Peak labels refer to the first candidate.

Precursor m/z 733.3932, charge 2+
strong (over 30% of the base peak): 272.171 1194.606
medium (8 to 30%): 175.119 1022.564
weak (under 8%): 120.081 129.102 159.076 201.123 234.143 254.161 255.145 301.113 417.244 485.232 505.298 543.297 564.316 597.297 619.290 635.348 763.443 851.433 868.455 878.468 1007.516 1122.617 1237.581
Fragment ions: 175.119: y(1) +R; 272.171: y(2) +P; 543.297: y(4) +RD; 868.455: y(7) +PLD; 301.113: b(4); 485.232: b(6) +IA; 1194.606: b(12); 254.161: y(2)-H2O; 255.145: y(2)-NH3; 851.433: y(7)-NH3; 597.297: internal-PLDRD
Possible peptides:
- GDAGIAIPLDRDPR: very likely
Mods: none
Molecular formula: C62H104N20O21
Calculated mass: 1464.7685 Da
Mass error: +2.3 ppm
Bonds covered: 6 of 13
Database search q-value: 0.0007
Source protein: White collar 2 protein (SMACR_00185, A0A8S9A0X4)
Residues: 433-446
Taxon: Sordaria macrospora
Probably co-isolated: DLDDEDKAFLER (2+), giving 417.244: y(3); 564.316: y(4); 635.348: y(5); 763.443: y(6); 878.468: y(7); 1007.516: y(8)

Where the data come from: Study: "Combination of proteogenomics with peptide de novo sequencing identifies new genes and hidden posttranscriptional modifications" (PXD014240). The sample was prepared from Sordaria macrospora. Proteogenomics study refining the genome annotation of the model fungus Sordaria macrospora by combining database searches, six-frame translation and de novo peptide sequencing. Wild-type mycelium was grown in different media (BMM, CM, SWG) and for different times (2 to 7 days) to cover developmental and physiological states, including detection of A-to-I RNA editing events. The proteins had been digested by trypsin.